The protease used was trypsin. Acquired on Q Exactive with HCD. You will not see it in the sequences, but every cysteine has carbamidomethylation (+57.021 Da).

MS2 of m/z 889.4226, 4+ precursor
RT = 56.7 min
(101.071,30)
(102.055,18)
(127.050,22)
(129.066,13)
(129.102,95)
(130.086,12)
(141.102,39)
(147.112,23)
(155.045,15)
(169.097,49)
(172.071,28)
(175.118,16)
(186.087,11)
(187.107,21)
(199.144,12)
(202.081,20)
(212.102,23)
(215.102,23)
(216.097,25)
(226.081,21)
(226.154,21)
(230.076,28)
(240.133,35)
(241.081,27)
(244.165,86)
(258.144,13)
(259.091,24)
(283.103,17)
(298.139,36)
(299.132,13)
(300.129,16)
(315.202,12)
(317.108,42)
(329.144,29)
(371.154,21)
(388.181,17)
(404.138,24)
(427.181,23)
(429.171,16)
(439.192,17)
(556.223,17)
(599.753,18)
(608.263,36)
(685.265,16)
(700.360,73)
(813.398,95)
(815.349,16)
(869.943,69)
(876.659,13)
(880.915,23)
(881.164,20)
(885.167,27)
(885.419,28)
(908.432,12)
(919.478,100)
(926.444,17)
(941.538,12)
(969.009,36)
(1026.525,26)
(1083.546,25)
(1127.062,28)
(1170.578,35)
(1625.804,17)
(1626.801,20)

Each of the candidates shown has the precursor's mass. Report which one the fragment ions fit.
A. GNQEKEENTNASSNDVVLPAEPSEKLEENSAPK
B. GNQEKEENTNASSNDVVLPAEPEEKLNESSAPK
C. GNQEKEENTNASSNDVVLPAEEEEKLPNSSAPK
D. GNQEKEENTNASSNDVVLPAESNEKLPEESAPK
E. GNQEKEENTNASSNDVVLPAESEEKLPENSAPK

C
Count of matched b and y ions: 17 for A, 17 for B, 19 for C, 17 for D and 17 for E.

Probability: 0.99
Assignments: Q immonium 101.07 | E immonium 102.06 | y_1-H2O 129.10 | y_1-NH3 130.09 | int PA-CO 141.10 | y_1 147.11 | b_2-NH3 155.05 | int PA 169.10 | b_2 172.07 | int NA 186.09 | int DV-CO 187.11 | int VV 199.14 | int SN 202.08 | int PN 212.10 | int DV 215.10 | int NT 216.10 | y_2-H2O 226.15 | int ND 230.08 | int EK-H2O 240.13 | int EE-H2O 241.08 | y_2 244.17 | int EK 258.14 | int EE 259.09 | b_3-NH3 283.10 | int PAE 298.14 | int PNS 299.13 | b_3 300.13 | y_3 315.20 | int SND 317.11 | int NDV 329.14 | int SSND 404.14 | int PAEE 427.18 | b_4 429.17 | int PAEEE 556.22 | b_11-NH3 2+ 599.75 | b_11 2+ 608.26 | int PAEEEE 685.27 | y_7 700.36 | y_15 2+ 813.40 | b_7 815.35 | y_16 2+ 869.94 | parent-NH3 4+ 885.17 | parent-NH3 4+ isotope 885.42 | y_17 2+ 919.48 | y_9 941.54 | y_18 2+ 969.01 | y_19 2+ 1026.53 | y_20 2+ 1083.55 | y_21 2+ 1127.06 | y_22 2+ 1170.58 | y_15 1625.80 | y_15 isotope 1626.80